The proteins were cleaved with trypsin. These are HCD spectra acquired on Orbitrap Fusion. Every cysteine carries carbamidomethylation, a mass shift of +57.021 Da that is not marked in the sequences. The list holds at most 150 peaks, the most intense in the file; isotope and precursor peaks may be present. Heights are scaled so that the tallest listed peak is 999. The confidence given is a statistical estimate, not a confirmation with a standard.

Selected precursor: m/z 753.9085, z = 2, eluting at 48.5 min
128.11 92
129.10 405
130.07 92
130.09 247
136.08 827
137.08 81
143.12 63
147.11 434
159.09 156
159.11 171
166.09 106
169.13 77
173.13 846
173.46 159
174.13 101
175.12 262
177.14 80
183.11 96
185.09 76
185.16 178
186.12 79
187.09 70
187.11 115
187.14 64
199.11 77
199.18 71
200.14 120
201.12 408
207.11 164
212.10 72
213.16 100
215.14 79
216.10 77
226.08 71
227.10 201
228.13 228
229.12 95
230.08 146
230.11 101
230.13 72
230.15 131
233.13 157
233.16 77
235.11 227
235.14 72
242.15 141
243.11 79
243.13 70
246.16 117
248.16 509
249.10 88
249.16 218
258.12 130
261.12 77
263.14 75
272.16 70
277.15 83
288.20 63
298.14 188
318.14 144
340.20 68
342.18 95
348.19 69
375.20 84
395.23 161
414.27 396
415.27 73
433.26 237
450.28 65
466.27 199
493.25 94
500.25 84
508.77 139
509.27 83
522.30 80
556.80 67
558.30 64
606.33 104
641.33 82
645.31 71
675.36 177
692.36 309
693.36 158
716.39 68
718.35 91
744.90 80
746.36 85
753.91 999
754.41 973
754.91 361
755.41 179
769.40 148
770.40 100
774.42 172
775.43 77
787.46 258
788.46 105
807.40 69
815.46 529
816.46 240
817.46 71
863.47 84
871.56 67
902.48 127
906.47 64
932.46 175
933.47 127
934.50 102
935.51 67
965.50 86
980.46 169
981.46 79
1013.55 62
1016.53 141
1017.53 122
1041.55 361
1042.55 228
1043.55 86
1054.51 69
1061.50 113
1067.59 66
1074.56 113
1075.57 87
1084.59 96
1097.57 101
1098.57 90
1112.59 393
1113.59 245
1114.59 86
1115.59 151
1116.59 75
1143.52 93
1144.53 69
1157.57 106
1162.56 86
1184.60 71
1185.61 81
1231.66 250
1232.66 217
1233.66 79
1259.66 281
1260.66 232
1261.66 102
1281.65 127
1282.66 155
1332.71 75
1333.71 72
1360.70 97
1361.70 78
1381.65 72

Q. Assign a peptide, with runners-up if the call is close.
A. LYRPWVPEAFTK
Match confidence: 0.99

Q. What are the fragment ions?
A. 129.10 is y1-H2O, 130.09 is y1-NH3, 136.08 is immonium Y, 137.08 is immonium Y M+1, 147.11 is y1, 159.09 is immonium W, 230.15 is y2-H2O, 248.16 is y2, 249.16 is a2, 277.15 is b2, 298.14 is internal PEA, 395.23 is y3, 433.26 is b3, 466.27 is y4, 556.80 is b9++, 692.36 is y6, 693.36 is y6 M+1, 716.39 is b5, 744.90 is parent-H2O++, 753.91 is parent++, 754.41 is parent++ M+1, 754.91 is parent++ M+2, 755.41 is parent++ M+3, 787.46 is a6, 788.46 is a6 M+1, 815.46 is b6, 816.46 is b6 M+1, 817.46 is b6 M+2, 1013.55 is a8, 1041.55 is b8, 1042.55 is b8 M+1, 1043.55 is b8 M+2, 1074.56 is y9, 1075.57 is y9 M+1, 1084.59 is a9, 1112.59 is b9, 1113.59 is b9 M+1, 1114.59 is b9 M+2, 1231.66 is a10, 1232.66 is a10 M+1, 1233.66 is a10 M+2, 1259.66 is b10, 1260.66 is b10 M+1, 1261.66 is b10 M+2, 1332.71 is a11, 1333.71 is a11 M+1, 1360.70 is b11, 1361.70 is b11 M+1